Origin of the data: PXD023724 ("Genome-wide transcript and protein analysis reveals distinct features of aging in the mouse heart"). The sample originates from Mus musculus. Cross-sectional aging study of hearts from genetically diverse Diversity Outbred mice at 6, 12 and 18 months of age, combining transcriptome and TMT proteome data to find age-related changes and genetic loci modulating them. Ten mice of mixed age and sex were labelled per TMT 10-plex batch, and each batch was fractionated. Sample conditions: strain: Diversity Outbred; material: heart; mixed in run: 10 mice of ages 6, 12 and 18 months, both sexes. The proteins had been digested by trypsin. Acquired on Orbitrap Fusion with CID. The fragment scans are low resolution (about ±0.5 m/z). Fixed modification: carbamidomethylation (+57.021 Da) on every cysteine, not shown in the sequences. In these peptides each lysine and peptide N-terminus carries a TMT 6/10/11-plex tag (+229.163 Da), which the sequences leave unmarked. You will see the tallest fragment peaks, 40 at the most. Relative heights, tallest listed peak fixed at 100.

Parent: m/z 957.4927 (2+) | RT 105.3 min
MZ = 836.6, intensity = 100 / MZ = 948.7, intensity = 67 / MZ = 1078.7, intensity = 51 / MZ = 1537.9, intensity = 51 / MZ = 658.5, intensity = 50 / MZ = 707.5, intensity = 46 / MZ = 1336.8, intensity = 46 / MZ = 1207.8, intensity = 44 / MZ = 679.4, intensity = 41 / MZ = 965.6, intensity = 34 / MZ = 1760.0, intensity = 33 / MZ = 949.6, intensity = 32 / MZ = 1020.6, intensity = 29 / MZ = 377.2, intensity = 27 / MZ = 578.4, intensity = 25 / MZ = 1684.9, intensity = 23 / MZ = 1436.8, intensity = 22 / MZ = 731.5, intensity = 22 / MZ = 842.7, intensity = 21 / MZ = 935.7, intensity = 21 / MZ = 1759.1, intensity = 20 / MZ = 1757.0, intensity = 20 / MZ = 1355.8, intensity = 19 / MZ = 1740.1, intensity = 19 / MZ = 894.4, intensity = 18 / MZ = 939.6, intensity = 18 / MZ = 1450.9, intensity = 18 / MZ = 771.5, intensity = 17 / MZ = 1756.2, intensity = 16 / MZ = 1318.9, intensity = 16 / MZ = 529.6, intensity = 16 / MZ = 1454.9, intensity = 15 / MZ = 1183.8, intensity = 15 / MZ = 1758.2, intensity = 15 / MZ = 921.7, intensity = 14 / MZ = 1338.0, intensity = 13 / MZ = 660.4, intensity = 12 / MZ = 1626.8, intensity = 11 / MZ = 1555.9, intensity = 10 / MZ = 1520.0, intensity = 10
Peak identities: y6 (660.4) | y7 (731.5) | y9 (965.6) | y10 (1078.7) | y11 (1207.8) | y12 (1336.8) | y13 (1450.9) | y14 (1537.9) | b1 (377.2) | b3 (578.4) | b4 (707.5) | b5 (836.6) | b7 (1020.6) | b8 (1183.8) | b10 (1355.8) | b11 (1454.9) | b12 (1555.9) | b13 (1626.8) | b14 (1740.1) | y12-H2O (1318.9) | b11-H2O (1436.8) | a6 (921.7) | precursor-H2O²⁺ (948.7) | y12 13C (1338.0)
Peptide call: FSNEEIAM(diox)ATVTALR (fairly confident)
Calculated monoisotopic mass: 1912.9767 Da | Mass error: -3.1 ppm | Explained intensity: 66% | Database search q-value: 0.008